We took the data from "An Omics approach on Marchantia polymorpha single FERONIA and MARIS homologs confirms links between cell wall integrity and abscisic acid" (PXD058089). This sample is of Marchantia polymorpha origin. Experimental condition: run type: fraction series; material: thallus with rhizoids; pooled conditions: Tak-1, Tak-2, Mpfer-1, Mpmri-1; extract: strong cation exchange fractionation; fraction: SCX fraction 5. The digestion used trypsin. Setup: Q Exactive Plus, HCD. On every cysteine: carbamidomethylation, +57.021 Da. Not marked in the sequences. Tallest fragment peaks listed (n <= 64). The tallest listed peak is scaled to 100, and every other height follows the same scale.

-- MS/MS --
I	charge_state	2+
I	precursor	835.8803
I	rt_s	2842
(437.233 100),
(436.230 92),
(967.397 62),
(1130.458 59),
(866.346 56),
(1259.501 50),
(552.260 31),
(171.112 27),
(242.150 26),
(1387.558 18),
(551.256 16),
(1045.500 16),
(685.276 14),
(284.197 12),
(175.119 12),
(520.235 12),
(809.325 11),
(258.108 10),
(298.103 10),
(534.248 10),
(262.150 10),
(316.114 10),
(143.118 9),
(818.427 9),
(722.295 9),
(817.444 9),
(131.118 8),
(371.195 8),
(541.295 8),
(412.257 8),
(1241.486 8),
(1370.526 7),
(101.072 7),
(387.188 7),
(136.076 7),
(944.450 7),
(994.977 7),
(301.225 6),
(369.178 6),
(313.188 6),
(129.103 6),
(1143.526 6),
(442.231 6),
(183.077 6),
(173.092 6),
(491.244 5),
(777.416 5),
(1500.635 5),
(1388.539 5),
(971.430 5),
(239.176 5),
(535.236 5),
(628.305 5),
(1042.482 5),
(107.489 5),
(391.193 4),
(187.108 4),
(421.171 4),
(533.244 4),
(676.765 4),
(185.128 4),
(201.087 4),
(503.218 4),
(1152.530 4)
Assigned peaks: y1 +R 175.119, y2 +S 262.150, y3 +E 391.193, y4 +E 520.235, y6 +SD 722.295, y7 +S 809.325, y8 +G 866.346, y9 +T 967.397, y10 +Y 1130.458, y11 +E 1259.501, y12 +Q 1387.558, y13 +L 1500.635, b2 +VA 171.112, b3 +L 284.197, b4 +Q 412.257, b5 +E 541.295, y11-H2O 1241.486, y12-NH3 1370.526, y12-H2O^2 685.276, a2 143.118, int(AL) 185.128, int(LQ) 242.150, int(QE) 258.108, int(ALQ) 313.188, int(LQE) 371.195, int(QEY) 421.171, int(ALQE) 442.231, imm Q 101.072, imm Y 136.076
Matches:
1. VALQEYTGSSDEESR 99%
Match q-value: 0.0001
Precursor neutral mass: 1669.746 Da
Probably mixed in: EADVTTSTADKELTADEVHSQEK [z=3] - b2 201.087, b3 316.114, y4 491.244, y5 628.305, y9 1042.482, y10 1143.526